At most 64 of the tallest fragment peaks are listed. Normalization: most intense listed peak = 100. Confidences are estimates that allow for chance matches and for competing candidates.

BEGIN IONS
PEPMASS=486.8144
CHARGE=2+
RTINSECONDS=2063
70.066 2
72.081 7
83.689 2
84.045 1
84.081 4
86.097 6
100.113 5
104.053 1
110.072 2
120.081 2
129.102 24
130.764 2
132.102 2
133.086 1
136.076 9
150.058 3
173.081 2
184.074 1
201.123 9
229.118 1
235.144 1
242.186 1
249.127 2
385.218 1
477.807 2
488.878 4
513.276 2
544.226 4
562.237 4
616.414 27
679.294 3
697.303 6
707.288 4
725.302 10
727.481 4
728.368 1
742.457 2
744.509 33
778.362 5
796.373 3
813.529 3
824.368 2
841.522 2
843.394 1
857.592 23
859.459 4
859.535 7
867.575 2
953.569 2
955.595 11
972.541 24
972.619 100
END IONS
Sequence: DLKKTRVL [0.80]; alternatively DLKSRLKI [0.15]
Fragment annotation under the best match: 132.10 -> y1; 616.41 -> y5; 744.51 -> y6; 857.59 -> y7; 229.12 -> b2; 742.46 -> b6; 841.52 -> b7; 727.48 -> y6-NH3; 201.12 -> a2; 813.53 -> a7; 477.81 -> parent-H2O 2+; 972.62 -> parent; 72.08 -> V immonium; 84.08 -> K-NH3 immonium; 86.10 -> L/I immonium

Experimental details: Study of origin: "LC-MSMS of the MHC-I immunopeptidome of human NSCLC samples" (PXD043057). This sample is of Homo sapiens origin. Conditions of this sample: material: lung tumor tissue; clinical group: non-small cell lung carcinoma; extract: MHC class I immunoprecipitation (W6/32), eluted peptides. These are peptides measured without any protease digest. What were the spectra measured on? orbitrap.